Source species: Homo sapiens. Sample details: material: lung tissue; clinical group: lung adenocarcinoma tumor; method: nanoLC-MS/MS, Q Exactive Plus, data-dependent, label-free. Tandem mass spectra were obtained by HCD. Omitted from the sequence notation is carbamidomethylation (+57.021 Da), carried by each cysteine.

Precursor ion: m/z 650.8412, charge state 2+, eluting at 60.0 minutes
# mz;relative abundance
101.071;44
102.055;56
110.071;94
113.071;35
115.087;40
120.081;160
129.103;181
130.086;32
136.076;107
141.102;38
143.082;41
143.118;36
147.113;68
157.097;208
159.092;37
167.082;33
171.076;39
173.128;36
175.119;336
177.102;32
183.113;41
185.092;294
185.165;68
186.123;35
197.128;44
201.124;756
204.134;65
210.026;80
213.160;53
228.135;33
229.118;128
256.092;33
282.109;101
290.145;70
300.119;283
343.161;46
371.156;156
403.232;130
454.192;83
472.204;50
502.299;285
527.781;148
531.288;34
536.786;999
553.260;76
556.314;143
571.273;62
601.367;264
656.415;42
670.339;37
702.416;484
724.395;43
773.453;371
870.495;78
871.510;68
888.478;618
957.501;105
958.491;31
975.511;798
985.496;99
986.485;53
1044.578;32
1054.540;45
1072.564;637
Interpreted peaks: y1 +R = 175.12, y2 +N[+0.9840] = 290.15, y3 +L = 403.23, y4 +V = 502.30, y5 +V = 601.37, y6 +T = 702.42, y7 +A = 773.45, y8 +D = 888.48, y9 +S = 975.51, y10 +P = 1072.56, y10^2 = 536.79, b2 +DL = 229.12, y9-H2O = 957.50, y9-NH3 = 958.49, y10-H2O^2 = 527.78, a2 = 201.12, PS-CO internal = 157.10, PS-H2O internal = 167.08, PS internal = 185.09, VL-CO internal = 185.17, VL internal = 213.16, PSD-H2O internal = 282.11, PSD internal = 300.12, PSDA internal = 371.16, PSDAT internal = 472.20, PSDATV internal = 571.27
Top hit: DLPSDATVVLN[+0.9840]R
P(correct): 99%
Also possible: -
Modified residues: deamidation on N11; Formula: C55H93N15O21; Mass error: +0.6 ppm; Explained intensity: 77%; Observed mass: 1299.668 Da